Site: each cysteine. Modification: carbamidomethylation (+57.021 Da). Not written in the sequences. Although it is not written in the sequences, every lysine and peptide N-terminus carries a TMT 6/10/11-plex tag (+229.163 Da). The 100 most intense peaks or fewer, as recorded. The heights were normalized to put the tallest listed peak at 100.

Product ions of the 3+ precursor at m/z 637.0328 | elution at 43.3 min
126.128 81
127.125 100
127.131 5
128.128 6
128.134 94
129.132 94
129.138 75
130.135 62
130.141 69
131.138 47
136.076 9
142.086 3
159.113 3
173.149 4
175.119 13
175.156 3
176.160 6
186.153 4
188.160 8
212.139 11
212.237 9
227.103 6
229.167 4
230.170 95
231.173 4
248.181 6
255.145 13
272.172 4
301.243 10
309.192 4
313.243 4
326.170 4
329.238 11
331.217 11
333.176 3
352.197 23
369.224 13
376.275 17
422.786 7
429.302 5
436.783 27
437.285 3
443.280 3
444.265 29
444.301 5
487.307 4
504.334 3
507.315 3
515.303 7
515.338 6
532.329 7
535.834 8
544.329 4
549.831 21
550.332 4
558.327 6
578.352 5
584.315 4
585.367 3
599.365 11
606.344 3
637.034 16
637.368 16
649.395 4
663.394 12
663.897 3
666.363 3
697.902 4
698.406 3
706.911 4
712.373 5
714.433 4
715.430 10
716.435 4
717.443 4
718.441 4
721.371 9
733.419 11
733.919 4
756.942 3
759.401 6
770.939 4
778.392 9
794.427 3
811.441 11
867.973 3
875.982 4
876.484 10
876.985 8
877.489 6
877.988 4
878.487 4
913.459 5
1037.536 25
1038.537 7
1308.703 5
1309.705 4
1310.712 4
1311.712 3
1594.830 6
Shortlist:
  VDAKPEVQSQPPR (very high, 99%)
Mods: only the fixed ones; Calculated monoisotopic mass: 1908.0835 Da; Mass error: -3.6 ppm; Cleavages seen: 11 of 12; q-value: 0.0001; Neutral mass: 1908.077 Da; Residues the ladder does not order: P5-E6
Annotation: 126.128 = reporter | 127.125 = reporter | 127.131 = reporter | 128.128 = reporter | 128.134 = reporter | 129.132 = reporter | 129.138 = reporter | 130.135 = reporter | 130.141 = reporter | 131.138 = reporter | 175.119 = y1 | 230.170 = intact tag | 231.173 = intact tag iso1 | 255.145 = y2-NH3 | 272.172 = y2 | 301.243 = a1 | 326.170 = int(PEV) | 329.238 = b1 | 352.197 = y3-NH3 | 369.224 = y3 | 436.783 = b4²⁺ | 437.285 = b4²⁺ iso1 | 444.265 = b2 | 487.307 = a3 | 515.303 = b3 | 544.329 = int(DAK) | 549.831 = b6²⁺ | 550.332 = b6²⁺ iso1 | 584.315 = y5 | 599.365 = b7²⁺ | 637.034 = parent³⁺ | 637.368 = parent³⁺ iso1 | 663.394 = b8²⁺ | 663.897 = b8²⁺ iso1 | 697.902 = y10²⁺ | 698.406 = y10²⁺ iso1 | 706.911 = b9²⁺ | 712.373 = y6 | 733.419 = y11²⁺ | 733.919 = y11²⁺ iso1 | 770.939 = b10²⁺ | 811.441 = y7 | 1037.536 = y9 | 1038.537 = y9 iso1

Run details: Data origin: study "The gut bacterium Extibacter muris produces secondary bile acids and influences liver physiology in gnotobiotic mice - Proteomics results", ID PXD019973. The biological source of the sample is Mus musculus. Sample conditions: material: liver. The proteins underwent trypsin digestion. Acquired on Q Exactive HF.